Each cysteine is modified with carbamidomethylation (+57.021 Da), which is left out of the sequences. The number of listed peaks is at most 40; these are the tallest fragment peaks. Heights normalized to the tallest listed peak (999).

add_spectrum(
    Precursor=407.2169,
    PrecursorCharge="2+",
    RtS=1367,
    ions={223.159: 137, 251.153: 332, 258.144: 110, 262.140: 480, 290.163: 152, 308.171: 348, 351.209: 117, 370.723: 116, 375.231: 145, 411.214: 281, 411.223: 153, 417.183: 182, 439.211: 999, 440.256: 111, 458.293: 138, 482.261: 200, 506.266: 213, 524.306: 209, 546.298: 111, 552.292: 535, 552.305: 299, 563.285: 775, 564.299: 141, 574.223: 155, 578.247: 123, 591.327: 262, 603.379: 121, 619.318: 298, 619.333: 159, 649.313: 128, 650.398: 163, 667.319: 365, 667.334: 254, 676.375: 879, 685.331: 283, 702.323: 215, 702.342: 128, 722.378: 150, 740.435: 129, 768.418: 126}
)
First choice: HLGMIDK
Match probability: 99%
Mods: none
Neutral mass: 812.419 Da
Ion assignments: 439.211 [b4]; 676.375 [y6]; 563.285 [y5]; 552.292 [b5]; 262.140 [y2]; 667.319 [b6]; 308.171 [b3]; 251.153 [b2]; 411.214 [a4]; 506.266 [y4]; 290.163 [b3-H2O]; 223.159 [a2]; 649.313 [b6-H2O]

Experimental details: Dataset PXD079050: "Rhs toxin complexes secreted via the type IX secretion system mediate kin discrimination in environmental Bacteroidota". Origin (species): Chryseobacterium nematophagum. Experimental condition: material: culture supernatant (secreted proteins); time: overnight culture; extract: TCA precipitation. Proteins were cut into peptides with trypsin. Note that the instrument was timsTOF HT.